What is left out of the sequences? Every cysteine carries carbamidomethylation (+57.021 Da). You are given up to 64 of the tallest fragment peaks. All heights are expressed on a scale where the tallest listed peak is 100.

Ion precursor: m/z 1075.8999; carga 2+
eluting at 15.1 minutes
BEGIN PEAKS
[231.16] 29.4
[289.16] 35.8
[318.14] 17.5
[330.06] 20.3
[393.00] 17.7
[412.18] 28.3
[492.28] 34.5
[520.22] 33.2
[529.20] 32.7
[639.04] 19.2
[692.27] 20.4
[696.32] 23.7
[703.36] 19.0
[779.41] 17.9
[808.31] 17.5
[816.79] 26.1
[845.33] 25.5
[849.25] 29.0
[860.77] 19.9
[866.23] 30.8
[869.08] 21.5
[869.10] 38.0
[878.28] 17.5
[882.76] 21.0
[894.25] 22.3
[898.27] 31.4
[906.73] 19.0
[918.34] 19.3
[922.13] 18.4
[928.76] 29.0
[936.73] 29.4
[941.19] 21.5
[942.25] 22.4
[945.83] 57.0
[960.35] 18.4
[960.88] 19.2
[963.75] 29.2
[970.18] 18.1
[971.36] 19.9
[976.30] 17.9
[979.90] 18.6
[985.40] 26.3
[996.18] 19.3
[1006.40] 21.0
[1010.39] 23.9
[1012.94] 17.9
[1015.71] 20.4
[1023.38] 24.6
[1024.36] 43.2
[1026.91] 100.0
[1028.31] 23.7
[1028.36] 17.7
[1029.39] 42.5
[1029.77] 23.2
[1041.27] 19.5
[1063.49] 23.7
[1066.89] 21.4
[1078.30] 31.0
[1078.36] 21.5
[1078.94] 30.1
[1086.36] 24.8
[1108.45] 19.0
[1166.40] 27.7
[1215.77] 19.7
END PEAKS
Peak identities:
m/z 1026.91: precursor-H3PO4++
m/z 492.28: b4
m/z 520.22: y4
m/z 1166.40: y10
m/z 985.40: b8
m/z 845.33: y15-H3PO4++
m/z 1066.89: precursor-H2O++
m/z 692.27: y6
m/z 703.36: b6
Assignment: YVTKPNS[Phospho]DDEDDGDEKED - weak, 40%; or another sequence or form - weak, 60%
Precursor neutral mass: 2149.785 Da

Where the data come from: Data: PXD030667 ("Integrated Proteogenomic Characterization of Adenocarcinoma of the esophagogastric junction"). The specimen is from Homo sapiens. Proteins were cut into peptides with trypsin. Instrument | autoflex.